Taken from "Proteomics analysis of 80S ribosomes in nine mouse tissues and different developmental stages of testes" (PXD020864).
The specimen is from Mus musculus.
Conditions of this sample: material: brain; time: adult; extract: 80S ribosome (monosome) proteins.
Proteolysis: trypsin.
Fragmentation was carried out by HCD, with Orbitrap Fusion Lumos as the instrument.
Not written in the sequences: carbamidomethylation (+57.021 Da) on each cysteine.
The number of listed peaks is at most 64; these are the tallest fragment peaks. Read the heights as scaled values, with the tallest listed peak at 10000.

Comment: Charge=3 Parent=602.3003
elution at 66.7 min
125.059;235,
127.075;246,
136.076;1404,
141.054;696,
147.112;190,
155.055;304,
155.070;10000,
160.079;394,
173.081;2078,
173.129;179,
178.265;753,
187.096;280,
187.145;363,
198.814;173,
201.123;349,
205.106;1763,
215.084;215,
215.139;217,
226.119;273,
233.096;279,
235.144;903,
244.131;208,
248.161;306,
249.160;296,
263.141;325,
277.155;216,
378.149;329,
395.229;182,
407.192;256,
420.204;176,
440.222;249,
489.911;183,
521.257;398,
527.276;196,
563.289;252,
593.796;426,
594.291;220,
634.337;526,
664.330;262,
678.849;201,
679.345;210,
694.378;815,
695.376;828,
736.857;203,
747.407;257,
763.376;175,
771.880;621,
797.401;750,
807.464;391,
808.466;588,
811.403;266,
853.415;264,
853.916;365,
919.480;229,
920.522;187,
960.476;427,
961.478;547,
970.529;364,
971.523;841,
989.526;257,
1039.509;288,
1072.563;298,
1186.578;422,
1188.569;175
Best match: VYADGIFDLFHSGHAR
Est. probability: 90%
Mods: none | Elemental formula: C83H117N23O23 | Calculated monoisotopic mass: 1803.8693 Da | Intensity explained: 17% | Neutral mass: 1803.879 Da | Residues the ladder does not order: A3-D4, G5-I6, D8-L9, S12-R16
Peak identities: imm Y at 136.076 | a2 at 235.144 | b2 at 263.141 | y5 at 527.276 | y10 2+ at 593.796 | y6 at 664.330 | y12 2+ at 678.849 | y14-NH3 2+ at 763.376 | y14 2+ at 771.880 | y7 at 811.403 | y15 2+ at 853.415 | y15 2+ isotope at 853.916 | y9 at 1039.509 | y10 at 1186.578